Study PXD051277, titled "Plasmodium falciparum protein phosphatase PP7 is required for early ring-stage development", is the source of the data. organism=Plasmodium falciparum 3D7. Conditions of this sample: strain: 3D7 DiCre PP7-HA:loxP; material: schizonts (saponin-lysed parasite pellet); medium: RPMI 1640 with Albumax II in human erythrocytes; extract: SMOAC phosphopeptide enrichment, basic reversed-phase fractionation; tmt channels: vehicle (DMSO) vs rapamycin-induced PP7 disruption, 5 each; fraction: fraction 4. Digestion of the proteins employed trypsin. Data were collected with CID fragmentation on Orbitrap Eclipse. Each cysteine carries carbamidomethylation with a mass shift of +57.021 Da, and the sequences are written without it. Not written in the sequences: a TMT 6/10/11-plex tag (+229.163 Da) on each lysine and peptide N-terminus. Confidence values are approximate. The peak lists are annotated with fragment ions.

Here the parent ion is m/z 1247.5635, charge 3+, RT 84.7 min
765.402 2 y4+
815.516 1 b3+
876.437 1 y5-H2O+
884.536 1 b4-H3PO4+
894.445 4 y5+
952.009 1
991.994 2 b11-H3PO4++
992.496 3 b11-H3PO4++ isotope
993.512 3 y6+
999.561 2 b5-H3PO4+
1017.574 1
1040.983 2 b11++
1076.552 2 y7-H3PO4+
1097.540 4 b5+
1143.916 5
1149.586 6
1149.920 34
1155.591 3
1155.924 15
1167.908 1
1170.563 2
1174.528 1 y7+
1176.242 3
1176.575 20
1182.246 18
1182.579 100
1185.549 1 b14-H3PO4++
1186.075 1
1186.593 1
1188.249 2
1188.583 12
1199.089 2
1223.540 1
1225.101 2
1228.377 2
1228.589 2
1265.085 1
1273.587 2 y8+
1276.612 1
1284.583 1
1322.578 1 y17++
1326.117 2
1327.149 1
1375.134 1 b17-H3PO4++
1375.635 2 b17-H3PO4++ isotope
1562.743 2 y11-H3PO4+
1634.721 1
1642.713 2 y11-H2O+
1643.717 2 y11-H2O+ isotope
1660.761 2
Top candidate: NKNS[Phospho]DKS[Phospho]ETNDEEEVT[Phospho]VEMEEK (0.55); alternatively NKNS[Phospho]DKSET[Phospho]NDEEEVT[Phospho]VEMEEK (0.25); alternatively NKNSDKS[Phospho]ET[Phospho]NDEEEVT[Phospho]VEMEEK (0.10)
The fragments leave the site open.
Protein: Uncharacterized protein (PF3D7_0822900, Q8IB63)
Location: 215-236
Species: Plasmodium falciparum
Precursor neutral mass: 3739.669 Da